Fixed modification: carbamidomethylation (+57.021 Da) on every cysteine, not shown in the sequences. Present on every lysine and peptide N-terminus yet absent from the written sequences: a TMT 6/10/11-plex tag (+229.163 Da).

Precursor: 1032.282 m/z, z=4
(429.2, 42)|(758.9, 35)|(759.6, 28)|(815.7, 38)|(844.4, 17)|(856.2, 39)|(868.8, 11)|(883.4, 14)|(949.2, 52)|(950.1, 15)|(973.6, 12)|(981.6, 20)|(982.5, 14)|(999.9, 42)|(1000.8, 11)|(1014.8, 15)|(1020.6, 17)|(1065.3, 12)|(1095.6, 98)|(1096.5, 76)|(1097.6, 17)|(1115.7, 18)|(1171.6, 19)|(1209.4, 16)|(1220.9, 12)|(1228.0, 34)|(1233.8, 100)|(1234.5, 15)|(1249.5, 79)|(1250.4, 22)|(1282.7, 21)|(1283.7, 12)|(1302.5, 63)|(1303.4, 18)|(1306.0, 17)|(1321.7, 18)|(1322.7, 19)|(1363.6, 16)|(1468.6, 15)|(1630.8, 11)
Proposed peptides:
* VYNLDFNPPQVLGVDDITGEPLVQQEDDKPEAL (confidence 90%)
Formula: C179[13C]8H291N41[15N]2O61
Monoisotopic mass: 4125.1200 Da
Matched intensity: 52%
Cleavages seen: 11 of 32
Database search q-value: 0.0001
Protein: Adenylate kinase 4, mitochondrial (Ak4, Q9WUS0)
Protein positions: 135-167
Taxon: Rattus norvegicus
Observed mass: 4125.099 Da
Peptide ends: one end was not made by the enzyme
Stretches of unproven order: V1-F6, P8-V11, D15-I17, G19-E20, P21-V23, Q24-K29, P30-L33
Peak annotations: 429.2 is y4, 856.2 is y13 2+, 949.2 is y15 2+, 999.9 is y16 2+, 1171.6 is y19 2+, 1220.9 is y20 2+, 1249.5 is y21 2+, 1306.0 is y22 2+, 981.6 is b6, 1095.6 is b7, 815.7 is b12 2+, 1065.3 is b17 2+, 1115.7 is b18 2+, 1363.6 is b23 2+, 982.5 is b6 iso1, 1096.5 is b7 iso1

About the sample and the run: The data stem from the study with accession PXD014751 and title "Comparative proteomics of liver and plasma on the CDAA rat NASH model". Sampled organism(s): Rattus norvegicus. Sample details: strain: Han Wistar (RjHan:WI); time: 12 weeks on diet; diet: CDAA and CSAA animals mixed in one TMT plex. Protease used: trypsin. Recorded with CID fragmentation (instrument: Orbitrap Fusion Lumos). Fragment m/z values are accurate only to about 0.5.